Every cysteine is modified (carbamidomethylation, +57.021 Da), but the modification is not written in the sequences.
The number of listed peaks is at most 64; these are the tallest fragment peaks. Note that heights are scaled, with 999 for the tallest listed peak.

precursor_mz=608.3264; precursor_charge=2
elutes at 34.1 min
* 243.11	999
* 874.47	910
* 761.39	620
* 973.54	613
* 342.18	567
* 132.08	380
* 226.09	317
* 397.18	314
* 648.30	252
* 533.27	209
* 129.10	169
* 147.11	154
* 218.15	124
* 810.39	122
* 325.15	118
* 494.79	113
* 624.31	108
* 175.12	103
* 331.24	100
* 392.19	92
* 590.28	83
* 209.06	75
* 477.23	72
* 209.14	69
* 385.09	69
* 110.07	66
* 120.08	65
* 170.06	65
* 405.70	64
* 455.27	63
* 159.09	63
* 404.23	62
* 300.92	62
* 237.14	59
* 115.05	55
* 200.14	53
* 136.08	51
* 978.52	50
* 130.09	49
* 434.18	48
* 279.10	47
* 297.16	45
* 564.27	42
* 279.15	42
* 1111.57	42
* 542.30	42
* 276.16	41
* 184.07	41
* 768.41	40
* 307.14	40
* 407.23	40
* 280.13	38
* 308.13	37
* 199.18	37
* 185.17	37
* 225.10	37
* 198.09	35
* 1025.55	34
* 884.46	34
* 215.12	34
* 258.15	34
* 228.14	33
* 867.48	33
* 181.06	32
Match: NQVIIDEQTR
Chance of being right: 0.99
Formula: C50H86N16O19
Mass error: +10.5 ppm
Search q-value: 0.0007
From protein: Nitroreductase family protein (RAK27_12900, A0AAW9K105)
Protein positions: 72-81
Taxon: Carnobacterium maltaromaticum
Measured neutral mass: 1214.638 Da
Interpreted peaks: 243.11 [b2], 874.47 [y7], 761.39 [y6], 973.54 [y8], 342.18 [b3], 226.09 [b2-NH3], 648.30 [y5], 533.27 [y4], 325.15 [b3-NH3], 175.12 [y1], 455.27 [b4], 404.23 [y3], 200.14 [int QV-CO], 542.30 [y9-H2O^2], 225.10 [b2-H2O], 215.12 [a2], 228.14 [int QV]

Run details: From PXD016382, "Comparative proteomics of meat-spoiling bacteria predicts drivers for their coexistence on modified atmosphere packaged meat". Experimental condition: material: bacterial cells; medium: meat simulation medium; time: exponential growth phase. Digestion of the proteins employed trypsin. Instrument: Q Exactive HF-X; fragmentation: HCD.